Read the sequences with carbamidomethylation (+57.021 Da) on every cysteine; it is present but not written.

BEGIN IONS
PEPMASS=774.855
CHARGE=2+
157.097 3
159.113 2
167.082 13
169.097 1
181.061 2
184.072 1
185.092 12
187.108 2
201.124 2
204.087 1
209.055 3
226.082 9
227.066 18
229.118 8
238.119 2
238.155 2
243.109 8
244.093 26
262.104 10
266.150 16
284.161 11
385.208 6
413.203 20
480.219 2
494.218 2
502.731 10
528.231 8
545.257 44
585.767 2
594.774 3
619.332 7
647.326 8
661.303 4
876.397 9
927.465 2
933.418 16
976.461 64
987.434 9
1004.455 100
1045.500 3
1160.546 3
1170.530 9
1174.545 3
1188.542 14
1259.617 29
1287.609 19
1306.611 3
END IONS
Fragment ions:
y2 +EN 262.10
y5 +PSV 545.26
y13 1306.61
b2 +NQ 243.11
b5 +DFR 661.30
b8 +GSA 876.40
b9 +G 933.42
b10 +A 1004.46
b10++ 502.73
b12 +PS 1188.54
b12++ 594.77
b13 +V 1287.61
y2-H2O 244.09
y5-NH3 528.23
y12-NH3 1174.55
b2-NH3 226.08
b10-NH3 987.43
b10-NH3++ 494.22
b12-H2O 1170.53
b12-H2O++ 585.77
a10 976.46
a12 1160.55
a13 1259.62
int PS-CO 157.10
int SV-CO 159.11
int PS-H2O 167.08
int AP 169.10
int PS 185.09
int SV 187.11
int VE-CO 201.12
int VE 229.12
int PSV-H2O 266.15
int PSV 284.16
int PSVE 413.20
Likeliest peptide: NQDFRGSAGAPSVEN
Estimated confidence: very high
Mods: none
Share of listed intensity explained: 89%
Protein: Protein phosphatase 1A (Ppm1a, P49443)
Position in protein: 82-96
Protein's organism: Mus musculus
Neutral mass: 1547.695 Da

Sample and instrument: Which protease was used? None; the peptides were measured undigested. The spectra were recorded on Q Exactive.